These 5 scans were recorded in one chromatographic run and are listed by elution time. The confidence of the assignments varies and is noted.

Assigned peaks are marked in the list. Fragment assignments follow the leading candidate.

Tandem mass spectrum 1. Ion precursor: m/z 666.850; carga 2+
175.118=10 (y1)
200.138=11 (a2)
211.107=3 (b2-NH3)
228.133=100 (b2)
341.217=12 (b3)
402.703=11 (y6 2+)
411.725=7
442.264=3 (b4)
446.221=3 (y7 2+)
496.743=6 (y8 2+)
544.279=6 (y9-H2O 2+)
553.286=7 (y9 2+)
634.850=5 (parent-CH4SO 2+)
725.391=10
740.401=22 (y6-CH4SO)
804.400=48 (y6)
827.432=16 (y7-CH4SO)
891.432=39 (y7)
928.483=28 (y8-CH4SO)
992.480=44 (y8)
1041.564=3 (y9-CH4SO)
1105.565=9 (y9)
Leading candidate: LNITSPEQM(+15.99)KR
Confidence: 55%
Alternatives: LNITSP(+15.99)EQMKR (confidence 15%)

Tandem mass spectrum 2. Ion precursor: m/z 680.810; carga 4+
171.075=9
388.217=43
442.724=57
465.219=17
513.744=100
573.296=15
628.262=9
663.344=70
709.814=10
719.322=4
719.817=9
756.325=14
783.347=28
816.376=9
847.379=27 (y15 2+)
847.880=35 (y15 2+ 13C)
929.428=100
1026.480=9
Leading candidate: TVDGVNNYYDNPNLKDSEEGSFNK selected as M+1
Confidence: 50%

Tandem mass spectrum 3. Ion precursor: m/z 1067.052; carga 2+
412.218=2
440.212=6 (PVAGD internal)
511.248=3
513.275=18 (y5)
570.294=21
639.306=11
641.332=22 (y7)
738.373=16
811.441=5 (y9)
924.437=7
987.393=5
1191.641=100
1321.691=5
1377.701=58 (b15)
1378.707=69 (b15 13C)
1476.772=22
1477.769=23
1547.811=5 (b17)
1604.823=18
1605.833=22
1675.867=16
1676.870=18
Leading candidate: EGAAAPVAGDRPDLGLGAPGSPR selected as M+2
Confidence: 60%

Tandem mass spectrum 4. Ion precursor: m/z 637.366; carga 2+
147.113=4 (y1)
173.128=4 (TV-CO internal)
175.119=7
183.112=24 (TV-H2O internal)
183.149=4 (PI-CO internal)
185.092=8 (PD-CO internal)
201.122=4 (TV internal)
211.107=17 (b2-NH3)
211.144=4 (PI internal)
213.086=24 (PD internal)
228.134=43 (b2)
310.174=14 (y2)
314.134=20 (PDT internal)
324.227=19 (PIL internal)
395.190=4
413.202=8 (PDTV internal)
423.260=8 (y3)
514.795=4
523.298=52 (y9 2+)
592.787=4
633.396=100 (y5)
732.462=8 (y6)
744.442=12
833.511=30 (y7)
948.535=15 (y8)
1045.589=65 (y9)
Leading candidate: LNPDTVPILYK selected as M+1
Confidence: 99%
Modified residues: none
Order not shown by the fragments: L1-N2, P7-I8

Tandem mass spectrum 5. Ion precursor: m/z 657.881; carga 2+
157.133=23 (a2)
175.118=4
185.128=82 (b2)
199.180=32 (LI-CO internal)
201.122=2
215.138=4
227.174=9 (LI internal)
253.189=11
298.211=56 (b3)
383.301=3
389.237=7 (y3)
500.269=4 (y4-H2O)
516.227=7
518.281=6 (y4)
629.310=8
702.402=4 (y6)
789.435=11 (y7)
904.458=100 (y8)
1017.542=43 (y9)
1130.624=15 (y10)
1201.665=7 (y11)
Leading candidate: IALIN(+0.98)SALEIEK
Confidence: 99%
Modified residues: deamidation on N5
Order not shown by the fragments: A7-L8, I10-K12

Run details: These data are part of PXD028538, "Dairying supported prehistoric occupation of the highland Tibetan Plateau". Calculus demineralized in EDTA, SP3 protocol (GuHCl, TCEP, CAA, magnetic beads), trypsin digestion, C18 StageTip desalting; nanoACQUITY C18 HSS T3 nanoLC, Q Exactive DDA top-12 HCD, positive mode. The sample: extract: SP3 protein extraction, tryptic peptides. Protease used: trypsin. For these measurements the instrument was Q Exactive.